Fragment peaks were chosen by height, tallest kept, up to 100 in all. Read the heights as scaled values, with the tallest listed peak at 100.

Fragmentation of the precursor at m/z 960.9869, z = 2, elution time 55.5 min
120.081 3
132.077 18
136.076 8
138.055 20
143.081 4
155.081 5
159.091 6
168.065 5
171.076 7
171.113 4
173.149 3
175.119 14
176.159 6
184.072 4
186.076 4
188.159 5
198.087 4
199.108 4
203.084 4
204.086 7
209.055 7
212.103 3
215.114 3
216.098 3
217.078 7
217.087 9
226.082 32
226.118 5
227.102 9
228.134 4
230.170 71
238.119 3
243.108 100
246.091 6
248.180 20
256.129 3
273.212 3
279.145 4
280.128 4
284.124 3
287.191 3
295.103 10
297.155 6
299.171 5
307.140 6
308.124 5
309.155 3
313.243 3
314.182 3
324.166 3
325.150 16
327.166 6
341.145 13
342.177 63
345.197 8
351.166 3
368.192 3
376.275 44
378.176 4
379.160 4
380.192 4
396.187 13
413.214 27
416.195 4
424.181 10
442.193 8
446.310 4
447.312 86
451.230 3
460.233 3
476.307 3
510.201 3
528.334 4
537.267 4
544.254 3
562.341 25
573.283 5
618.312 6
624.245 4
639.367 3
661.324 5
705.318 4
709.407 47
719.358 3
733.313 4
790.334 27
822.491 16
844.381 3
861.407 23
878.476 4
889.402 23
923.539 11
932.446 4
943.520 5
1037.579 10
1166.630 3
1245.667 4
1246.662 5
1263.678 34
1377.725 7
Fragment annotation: 376.275 = y1, 447.312 = y2, 562.341 = y3, 709.407 = y4, 822.491 = y5, 923.539 = y6, 1037.579 = y7, 1166.630 = y8, 1263.678 = y9, 1377.725 = y10, 243.108 = b2, 342.177 = b3, 413.214 = b4, 544.254 = b5, 1245.667 = y9-18, 226.082 = b2-17, 324.166 = b3-18, 325.150 = b3-17, 396.187 = b4-17, 215.114 = a2, 314.182 = a3, 171.113 = int(VA), 198.087 = int(NT-18), 199.108 = int(PE-28), 203.084 = int(AM), 212.103 = int(NP), 216.098 = int(NT), 227.102 = int(PE), 228.134 = int(QV), 246.091 = int(MN), 299.171 = int(QVA), 341.145 = int(NPE), 416.195 = int(VAMN), 442.193 = int(PENT), 120.081 = imm F, 230.170 = intact tag, 1246.662 = y9-18 isotope
Assignment: NQVAMNPENTIFDAK(tmt) [very high]
Mods: a TMT 6/10/11-plex tag on K15 | Molecular formula: C80[13C]4H134N21[15N]O27S | Monoisotopic mass: 1919.9614 Da | Error: -1.1 ppm | Cleavages seen: 13 of 14 | From protein: Heat shock protein 70 (Q2MJK5) | Position in protein: 56-70 | Measured neutral mass: 1919.959 Da

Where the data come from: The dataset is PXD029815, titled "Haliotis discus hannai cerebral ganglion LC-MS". The biological material was derived from Haliotis discus hannai. Experimental condition: run type: fraction series; material: cerebral ganglion; time of day: 00:00 (group D) and 12:00 (group L) mixed in TMT set. The digesting enzyme was trypsin. For these measurements the instrument was LTQ FT and fragmentation was done by HCD.